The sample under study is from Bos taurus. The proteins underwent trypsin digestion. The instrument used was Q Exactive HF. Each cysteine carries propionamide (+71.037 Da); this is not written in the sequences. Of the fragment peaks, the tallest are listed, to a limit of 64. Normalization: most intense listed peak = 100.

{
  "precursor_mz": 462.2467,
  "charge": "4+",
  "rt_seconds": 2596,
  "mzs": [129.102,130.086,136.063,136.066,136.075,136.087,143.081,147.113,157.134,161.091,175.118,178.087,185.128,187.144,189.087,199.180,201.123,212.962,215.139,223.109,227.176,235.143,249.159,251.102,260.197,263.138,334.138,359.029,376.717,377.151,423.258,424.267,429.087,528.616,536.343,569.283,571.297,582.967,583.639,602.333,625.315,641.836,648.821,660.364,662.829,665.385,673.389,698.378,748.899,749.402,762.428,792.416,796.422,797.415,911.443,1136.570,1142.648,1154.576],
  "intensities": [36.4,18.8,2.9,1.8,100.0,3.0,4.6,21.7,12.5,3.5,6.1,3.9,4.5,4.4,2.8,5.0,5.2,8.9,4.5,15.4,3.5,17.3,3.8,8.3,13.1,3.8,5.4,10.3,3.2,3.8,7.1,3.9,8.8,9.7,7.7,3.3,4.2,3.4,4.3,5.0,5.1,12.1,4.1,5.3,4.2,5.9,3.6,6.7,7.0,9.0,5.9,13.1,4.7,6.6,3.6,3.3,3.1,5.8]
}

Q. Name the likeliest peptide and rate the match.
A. VYSTLKDKDMELYLK
Estimated confidence: 99%

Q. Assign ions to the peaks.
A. 147.113 = y1, 260.197 = y2, 423.258 = y3, 536.343 = y4, 665.385 = y5, 796.422 = y6, 911.443 = y7, 1154.576 = y9, 641.836 = y10++, 698.378 = y11++, 748.899 = y12++, 792.416 = y13++, 528.616 = y13+++, 582.967 = y14+++, 263.138 = b2, 129.102 = y1-H2O, 130.086 = y1-NH3, 1136.570 = y9-H2O, 569.283 = y9-NH3++, 235.143 = a2, 161.091 = int(ST-CO), 187.144 = int(TL-CO), 189.087 = int(ST), 215.139 = int(TL), 223.109 = int(YS-CO), 251.102 = int(YS), 136.075 = Y immonium, 749.402 = y12++ isotope